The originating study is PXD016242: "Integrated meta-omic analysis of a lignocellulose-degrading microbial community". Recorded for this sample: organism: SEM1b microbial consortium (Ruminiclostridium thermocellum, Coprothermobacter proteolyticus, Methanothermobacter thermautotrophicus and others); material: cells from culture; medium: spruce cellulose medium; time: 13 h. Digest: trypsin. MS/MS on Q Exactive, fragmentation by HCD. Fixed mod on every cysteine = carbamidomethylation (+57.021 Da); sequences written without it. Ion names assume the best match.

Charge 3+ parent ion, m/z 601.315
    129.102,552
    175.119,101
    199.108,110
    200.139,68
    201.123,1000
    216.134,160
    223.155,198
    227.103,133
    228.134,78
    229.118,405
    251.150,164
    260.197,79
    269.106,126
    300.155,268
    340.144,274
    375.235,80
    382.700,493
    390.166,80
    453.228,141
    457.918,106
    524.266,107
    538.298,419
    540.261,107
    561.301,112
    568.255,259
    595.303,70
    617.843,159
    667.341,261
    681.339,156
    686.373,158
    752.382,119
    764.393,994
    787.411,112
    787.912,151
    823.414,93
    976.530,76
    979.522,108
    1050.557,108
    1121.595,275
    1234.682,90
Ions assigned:
* 175.119 = y_1
* 375.235 = y_3
* 538.298 = y_4
* 667.341 = y_5
* 764.393 = y_6
* 382.700 = y_6(2+)
* 979.522 = y_8
* 1050.557 = y_9
* 1121.595 = y_10
* 561.301 = y_10(2+)
* 1234.682 = y_11
* 617.843 = y_11(2+)
* 686.373 = y_12(2+)
* 787.411 = y_14(2+)
* 229.118 = b_2
* 300.155 = b_3
* 568.255 = b_5
* 681.339 = b_6
* 752.382 = b_7
* 823.414 = b_8
* 201.123 = a_2
* 540.261 = a_5
* 199.108 = int. PE-CO
* 216.134 = int. SK
* 223.155 = int. HI-CO
* 227.103 = int. PE
* 251.150 = int. HI
* 269.106 = int. MH
* 340.144 = int. AMH
* 390.166 = int. PEY
* 453.228 = int. IAMH
* 787.912 = y_14(2+) iso1
Best candidate: DIAMHIAASKPEYISR
Certainty: 99%
Other candidates: none in contention
Molecular formula: C79H128N22O24S; Theoretical neutral mass: 1800.9193 Da; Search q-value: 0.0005; From protein: Elongation factor Ts (tsf, A3DE58); Precursor neutral mass: 1800.923 Da; Order not fixed by the main ion series: D1-I2, S9-K10, I14-S15